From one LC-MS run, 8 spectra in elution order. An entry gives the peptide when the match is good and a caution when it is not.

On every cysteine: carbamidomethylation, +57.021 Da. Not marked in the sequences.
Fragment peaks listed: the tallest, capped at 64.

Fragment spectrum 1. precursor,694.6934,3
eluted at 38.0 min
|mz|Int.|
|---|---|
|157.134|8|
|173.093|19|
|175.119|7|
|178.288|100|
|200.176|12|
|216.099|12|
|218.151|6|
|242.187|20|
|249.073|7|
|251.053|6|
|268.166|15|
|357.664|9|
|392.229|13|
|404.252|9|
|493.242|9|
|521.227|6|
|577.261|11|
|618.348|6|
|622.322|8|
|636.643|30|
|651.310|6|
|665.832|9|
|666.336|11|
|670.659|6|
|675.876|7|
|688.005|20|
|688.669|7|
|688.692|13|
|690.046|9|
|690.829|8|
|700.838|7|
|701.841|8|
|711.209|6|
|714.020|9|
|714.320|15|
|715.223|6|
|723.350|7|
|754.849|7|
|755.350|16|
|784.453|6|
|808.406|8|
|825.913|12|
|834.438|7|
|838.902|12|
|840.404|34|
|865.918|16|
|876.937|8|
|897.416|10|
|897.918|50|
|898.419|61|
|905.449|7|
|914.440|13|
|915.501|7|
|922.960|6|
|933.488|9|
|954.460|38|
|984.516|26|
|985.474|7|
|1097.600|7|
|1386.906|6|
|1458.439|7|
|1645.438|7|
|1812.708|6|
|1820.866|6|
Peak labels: nothing assigned
Leading candidate: unidentified

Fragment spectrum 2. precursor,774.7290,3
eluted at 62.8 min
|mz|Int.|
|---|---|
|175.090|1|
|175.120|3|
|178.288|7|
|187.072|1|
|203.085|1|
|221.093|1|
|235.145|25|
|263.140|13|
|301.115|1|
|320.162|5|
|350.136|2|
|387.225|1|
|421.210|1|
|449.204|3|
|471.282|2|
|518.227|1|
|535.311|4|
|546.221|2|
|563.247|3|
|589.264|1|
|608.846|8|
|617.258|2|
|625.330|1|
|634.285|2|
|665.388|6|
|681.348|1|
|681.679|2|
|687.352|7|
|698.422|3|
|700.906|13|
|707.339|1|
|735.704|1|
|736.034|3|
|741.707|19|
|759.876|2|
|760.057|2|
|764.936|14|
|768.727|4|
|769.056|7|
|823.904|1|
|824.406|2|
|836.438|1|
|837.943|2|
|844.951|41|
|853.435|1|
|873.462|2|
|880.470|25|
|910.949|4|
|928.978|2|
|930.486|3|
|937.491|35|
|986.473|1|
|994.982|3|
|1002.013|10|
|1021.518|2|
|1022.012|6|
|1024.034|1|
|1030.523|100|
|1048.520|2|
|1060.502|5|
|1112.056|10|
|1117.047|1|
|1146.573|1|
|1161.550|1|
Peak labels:
y1 175.120
y6 698.422
y8^2 471.282
y9^2 535.311
y10^2 608.846
y11^2 665.388
y12^2 700.906
y13^2 764.936
y14^2 844.951
y15^2 880.470
y16^2 937.491
y17^2 1002.013
y18^2 1030.523
y18^3 687.352
y19^2 1112.056
y19^3 741.707
b2 263.140
b3 320.162
b4 449.204
b5 563.247
b6 634.285
y14-NH3^2 836.438
y16-NH3^2 928.978
y18-H2O^2 1021.518
y18-NH3^2 1022.012
b5-NH3 546.221
b6-NH3 617.258
a2 235.145
a4 421.210
precursor-H2O^3 768.727
precursor-NH3^3 769.056
internal GE 187.072
internal YG 221.093
internal GEN 301.115
internal YGE 350.136
Leading candidate: VYGENACQALFQSRPE[Methyl]AIVR, probability 80%

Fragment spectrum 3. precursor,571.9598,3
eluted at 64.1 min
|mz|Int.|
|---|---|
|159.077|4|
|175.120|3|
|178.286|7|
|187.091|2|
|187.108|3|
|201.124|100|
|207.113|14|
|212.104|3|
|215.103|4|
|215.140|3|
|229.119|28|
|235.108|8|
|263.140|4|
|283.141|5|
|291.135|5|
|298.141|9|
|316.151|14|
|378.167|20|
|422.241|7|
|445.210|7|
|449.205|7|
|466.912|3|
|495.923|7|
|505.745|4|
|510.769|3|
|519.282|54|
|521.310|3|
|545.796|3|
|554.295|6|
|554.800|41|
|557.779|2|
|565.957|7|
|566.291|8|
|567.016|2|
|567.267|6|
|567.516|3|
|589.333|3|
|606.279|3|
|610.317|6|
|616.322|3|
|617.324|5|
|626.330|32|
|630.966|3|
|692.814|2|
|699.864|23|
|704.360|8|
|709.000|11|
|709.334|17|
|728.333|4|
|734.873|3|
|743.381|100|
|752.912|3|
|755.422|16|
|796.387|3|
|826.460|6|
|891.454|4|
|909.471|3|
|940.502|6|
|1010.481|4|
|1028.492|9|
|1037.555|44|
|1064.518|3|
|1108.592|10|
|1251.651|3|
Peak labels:
y3 422.241
y4 521.310
y6 755.422
y7 826.460
y8 940.502
y9 1037.555
y9^2 519.282
y10 1108.592
y10^2 554.800
y11 1251.651
y11^2 626.330
y12^2 699.864
y12^3 466.912
y13^2 743.381
y13^3 495.923
b2 229.119
b3 316.151
b5 606.279
y9-NH3^2 510.769
y11-H2O^2 617.324
y13-NH3^2 734.873
b3-H2O 298.141
b4-H2O 445.210
a2 201.124
precursor-H2O^3 565.957
internal E[Methyl]A-CO 187.108
internal SF-CO 207.113
internal PN 212.104
internal E[Methyl]A 215.103
internal SF 235.108
internal FE[Methyl]-CO 263.140
internal APN 283.141
internal FE[Methyl] 291.135
internal SFE[Methyl] 378.167
internal SFE[Methyl]A 449.205
internal PNAPHV 616.322
precursor-H2O^3+i 566.291
Leading candidate: DISFE[Methyl]APNAPHVFQK, probability 90%
PTMs: methylation on E5 | Molecular formula: C79H116N20O23

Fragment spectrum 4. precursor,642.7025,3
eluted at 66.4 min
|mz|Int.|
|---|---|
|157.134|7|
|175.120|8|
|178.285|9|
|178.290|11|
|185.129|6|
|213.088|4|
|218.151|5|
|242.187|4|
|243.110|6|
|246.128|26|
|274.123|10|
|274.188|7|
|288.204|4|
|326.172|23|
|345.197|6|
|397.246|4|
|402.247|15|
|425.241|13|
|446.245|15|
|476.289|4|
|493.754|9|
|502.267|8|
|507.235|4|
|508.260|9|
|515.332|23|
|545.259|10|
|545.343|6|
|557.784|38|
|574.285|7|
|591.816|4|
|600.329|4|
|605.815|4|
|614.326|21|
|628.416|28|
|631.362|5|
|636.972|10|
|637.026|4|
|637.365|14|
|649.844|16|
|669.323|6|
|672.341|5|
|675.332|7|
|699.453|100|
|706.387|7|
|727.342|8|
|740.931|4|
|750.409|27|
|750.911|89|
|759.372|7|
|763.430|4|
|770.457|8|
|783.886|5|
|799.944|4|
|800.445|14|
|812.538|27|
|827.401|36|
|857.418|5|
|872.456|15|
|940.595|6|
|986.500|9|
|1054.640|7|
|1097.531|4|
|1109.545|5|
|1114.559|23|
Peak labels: nothing assigned
Leading candidate: no reliable match

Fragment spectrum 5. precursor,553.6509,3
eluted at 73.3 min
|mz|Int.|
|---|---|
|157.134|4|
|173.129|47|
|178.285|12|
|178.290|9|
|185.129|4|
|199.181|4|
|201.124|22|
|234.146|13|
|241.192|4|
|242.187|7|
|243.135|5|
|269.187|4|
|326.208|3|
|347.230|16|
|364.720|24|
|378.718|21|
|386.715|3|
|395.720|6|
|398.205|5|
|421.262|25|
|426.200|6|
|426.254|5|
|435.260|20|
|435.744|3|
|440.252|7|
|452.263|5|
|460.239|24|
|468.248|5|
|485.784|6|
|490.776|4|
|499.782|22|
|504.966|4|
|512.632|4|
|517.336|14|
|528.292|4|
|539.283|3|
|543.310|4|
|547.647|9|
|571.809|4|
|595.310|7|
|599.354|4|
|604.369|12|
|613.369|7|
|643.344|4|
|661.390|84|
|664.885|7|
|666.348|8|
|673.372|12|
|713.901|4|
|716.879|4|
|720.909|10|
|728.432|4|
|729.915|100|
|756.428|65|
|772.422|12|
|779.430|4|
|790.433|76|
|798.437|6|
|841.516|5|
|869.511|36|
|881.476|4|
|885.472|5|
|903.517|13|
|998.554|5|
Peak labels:
y2 234.146
y3 347.230
y5 517.336
y6 604.369
y7 661.390
y8 790.433
y8^2 395.720
y9 903.517
y9^2 452.263
y12^2 673.372
y13^2 729.915
b2 201.124
b5 613.369
b6 756.428
b6^2 378.718
b7 869.511
b7^2 435.260
b8 998.554
b8^2 499.782
b9^2 528.292
b10^2 571.809
y8-H2O 772.422
y8-H2O^2 386.715
y13-H2O^2 720.909
b7-H2O^2 426.254
b8-H2O^2 490.776
a2 173.129
a6 728.432
a7 841.516
precursor-H2O^3 547.647
internal IE 243.135
Leading candidate: SLLRE[Methyl]E[Methyl]IEGSGILSK, probability 60%; or SLLR[Methyl]EE[Methyl]IEGSGILSK, probability 30%
The doubt is over which residue is modified.

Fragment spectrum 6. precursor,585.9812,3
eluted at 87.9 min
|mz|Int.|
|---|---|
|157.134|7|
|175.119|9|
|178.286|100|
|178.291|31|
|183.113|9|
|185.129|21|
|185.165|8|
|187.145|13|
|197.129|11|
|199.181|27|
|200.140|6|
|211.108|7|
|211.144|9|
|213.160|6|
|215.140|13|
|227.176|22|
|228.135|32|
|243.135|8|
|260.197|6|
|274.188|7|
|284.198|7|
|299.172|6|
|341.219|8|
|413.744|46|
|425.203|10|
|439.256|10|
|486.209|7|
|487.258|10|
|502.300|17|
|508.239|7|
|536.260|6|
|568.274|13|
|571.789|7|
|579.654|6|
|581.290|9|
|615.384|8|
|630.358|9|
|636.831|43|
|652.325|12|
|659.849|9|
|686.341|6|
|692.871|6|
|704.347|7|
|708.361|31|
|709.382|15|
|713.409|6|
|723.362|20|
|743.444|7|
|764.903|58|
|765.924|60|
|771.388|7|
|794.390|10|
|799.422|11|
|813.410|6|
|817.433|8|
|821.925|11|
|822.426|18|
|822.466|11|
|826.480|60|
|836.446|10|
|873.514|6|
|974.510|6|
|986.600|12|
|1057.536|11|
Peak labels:
y1 175.119
y4 581.290
y5 652.325
y6 723.362
y7 836.446
y8^2 487.258
y11^2 636.831
y12^2 708.361
y13^2 764.903
y14^2 821.925
b2 228.135
b3 341.219
y14-NH3^2 813.410
b2-NH3 211.108
a2 200.140
y14^2+i 822.426
Leading candidate: LNLE[Methyl]GLEHIAAFMQR, probability 85%
PTMs: methylation on E4 | Molecular formula: C78H126N22O22S

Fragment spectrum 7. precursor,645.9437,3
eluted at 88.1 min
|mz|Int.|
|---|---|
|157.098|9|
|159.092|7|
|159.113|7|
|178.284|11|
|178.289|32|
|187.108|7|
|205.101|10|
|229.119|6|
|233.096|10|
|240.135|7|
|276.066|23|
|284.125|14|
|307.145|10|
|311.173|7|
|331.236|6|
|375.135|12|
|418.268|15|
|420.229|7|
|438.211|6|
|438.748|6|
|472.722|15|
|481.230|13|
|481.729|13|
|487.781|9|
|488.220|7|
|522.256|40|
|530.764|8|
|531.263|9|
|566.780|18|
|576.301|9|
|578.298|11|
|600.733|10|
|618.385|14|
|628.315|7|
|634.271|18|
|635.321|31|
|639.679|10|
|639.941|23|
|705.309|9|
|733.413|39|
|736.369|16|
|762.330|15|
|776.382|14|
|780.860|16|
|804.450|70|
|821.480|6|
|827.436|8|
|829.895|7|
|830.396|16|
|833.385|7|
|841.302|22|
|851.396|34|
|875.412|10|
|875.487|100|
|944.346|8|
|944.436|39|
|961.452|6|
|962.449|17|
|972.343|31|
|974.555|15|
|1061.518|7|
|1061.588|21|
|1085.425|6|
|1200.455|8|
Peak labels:
y2 307.145
y3 420.229
y5 578.298
y6 635.321
y7 736.369
y8 851.396
b2 276.066
b3 375.135
b4 488.220
b7 841.302
b8 972.343
b9 1085.425
b10 1200.455
y8-H2O 833.385
a8 944.346
precursor-H2O^3 639.941
Leading candidate: DCVLVDDMIDTGGTLCK with an aluminium ion in place of three protons (+23.958 Da) (unlocalised), probability 90%

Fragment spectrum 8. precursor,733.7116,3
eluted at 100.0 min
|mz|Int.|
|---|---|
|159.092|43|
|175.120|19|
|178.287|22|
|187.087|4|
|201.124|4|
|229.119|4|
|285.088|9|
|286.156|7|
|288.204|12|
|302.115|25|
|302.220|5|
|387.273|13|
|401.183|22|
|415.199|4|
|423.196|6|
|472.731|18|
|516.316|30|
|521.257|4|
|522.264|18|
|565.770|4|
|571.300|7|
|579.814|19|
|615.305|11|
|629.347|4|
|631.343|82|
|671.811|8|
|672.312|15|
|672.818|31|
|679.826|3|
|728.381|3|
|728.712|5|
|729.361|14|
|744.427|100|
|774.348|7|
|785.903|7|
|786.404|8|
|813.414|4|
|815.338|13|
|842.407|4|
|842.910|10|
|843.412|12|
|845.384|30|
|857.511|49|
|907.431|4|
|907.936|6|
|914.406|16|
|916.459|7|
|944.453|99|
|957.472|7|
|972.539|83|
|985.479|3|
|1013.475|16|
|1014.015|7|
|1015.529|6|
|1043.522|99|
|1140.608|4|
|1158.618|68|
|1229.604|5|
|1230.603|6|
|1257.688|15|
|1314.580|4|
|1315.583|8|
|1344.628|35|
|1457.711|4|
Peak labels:
y1 175.120
y2 288.204
y3 387.273
y4 516.316
y5 631.343
y6 744.427
y7 857.511
y8 972.539
y9 1158.618
y9^2 579.814
y10 1257.688
y10^2 629.347
b9^2 521.257
b11^2 671.811
b14^2 842.407
y9-H2O 1140.608
y9-NH3^2 571.300
internal VE-CO 201.124
internal VE 229.119
internal VW 286.156
internal WD 302.115
internal VWD 401.183
internal WDI 415.199
imm W 159.092
Leading candidate: M[Oxidation]VERE[Dehydrated]EAVVWDILDEVIR, probability 30%; or M[Oxidation]VEREE[Dehydrated]AVVWDILDEVIR, probability 30%; or M[Oxidation]VE[Dehydrated]REEAVVWDILDEVIR, probability 30%
The doubt is over which residue is modified.

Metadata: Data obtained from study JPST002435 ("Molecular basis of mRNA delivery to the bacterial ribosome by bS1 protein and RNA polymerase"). Material from Escherichia coli was analysed. Experimental condition: fraction: peptide SEC fraction 9. Proteins were proteolysed with trypsin. Measured on Orbitrap Fusion Lumos (HCD).